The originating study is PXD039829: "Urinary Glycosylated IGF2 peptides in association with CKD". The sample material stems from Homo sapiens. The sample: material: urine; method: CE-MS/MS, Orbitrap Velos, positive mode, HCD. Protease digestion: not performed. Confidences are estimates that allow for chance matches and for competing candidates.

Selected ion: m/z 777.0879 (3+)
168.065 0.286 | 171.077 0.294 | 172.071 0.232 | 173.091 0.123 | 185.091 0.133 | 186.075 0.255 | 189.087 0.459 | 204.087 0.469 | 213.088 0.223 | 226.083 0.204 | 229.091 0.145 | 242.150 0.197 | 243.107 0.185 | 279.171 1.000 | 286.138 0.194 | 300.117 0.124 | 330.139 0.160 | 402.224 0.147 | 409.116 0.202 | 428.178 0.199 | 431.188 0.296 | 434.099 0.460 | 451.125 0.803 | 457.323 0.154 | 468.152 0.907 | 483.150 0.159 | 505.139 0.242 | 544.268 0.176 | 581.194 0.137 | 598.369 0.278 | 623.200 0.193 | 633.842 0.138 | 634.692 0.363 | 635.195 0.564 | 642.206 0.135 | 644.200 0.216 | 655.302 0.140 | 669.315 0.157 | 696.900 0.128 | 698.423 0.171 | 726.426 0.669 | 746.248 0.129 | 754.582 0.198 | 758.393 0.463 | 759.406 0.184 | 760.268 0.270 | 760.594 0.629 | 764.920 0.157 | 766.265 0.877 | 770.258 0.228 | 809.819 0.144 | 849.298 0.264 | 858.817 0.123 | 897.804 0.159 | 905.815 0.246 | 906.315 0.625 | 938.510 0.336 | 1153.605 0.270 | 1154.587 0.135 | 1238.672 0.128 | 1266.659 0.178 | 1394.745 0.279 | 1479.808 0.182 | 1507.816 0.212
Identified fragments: y2 (279.171); b5 (598.369); b6 (726.426); b8 (938.510); b10 (1153.605); b11 (1266.659); b11^2 (633.842); b12 (1394.745); b13 (1507.816)
Candidate sequences:
#1 LRTLNQPDSQLQLTTGNGLFL [0.90]
Modified residues: none
Elemental formula: C102H169N29O33
Calculated monoisotopic mass: 2328.2438 Da
Share of listed intensity explained: 19%
Bonds covered: 8 of 20
Precursor neutral mass: 2328.242 Da
Order taken from the database: L1-N5, P7-D8, S9-Q10, T14-L19, F20-L21